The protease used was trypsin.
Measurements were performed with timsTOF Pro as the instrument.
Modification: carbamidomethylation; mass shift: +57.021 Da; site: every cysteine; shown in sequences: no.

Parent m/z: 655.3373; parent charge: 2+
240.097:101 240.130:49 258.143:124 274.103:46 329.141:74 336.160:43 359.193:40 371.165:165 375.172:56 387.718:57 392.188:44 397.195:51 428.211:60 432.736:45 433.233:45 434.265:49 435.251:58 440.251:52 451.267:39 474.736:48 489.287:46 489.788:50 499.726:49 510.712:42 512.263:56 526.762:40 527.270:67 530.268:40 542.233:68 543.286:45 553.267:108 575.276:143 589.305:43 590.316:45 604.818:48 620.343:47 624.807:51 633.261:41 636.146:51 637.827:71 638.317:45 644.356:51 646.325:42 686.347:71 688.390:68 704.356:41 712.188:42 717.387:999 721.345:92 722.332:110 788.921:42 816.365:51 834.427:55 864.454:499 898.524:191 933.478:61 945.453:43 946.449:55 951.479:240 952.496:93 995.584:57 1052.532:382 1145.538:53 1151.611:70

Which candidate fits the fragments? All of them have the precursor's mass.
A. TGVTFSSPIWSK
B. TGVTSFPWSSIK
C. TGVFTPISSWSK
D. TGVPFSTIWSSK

B. Matches among the b and y ions: 7 for A, 11 for B, 4 for C and 6 for D.

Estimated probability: 99%
Marked peaks: [(240.13, "b3-H2O"), (258.14, "b3"), (359.19, "b4"), (428.21, "b5-H2O"), (432.74, "y7 2+"), (433.23, "y7 2+ 13C"), (434.27, "y4"), (575.28, "b6-H2O"), (604.82, "y11 2+"), (620.34, "y5"), (646.33, "precursor-H2O 2+"), (717.39, "y6"), (864.45, "y7"), (933.48, "y8-H2O"), (945.45, "b9-H2O"), (951.48, "y8"), (1052.53, "y9"), (1151.61, "y10")]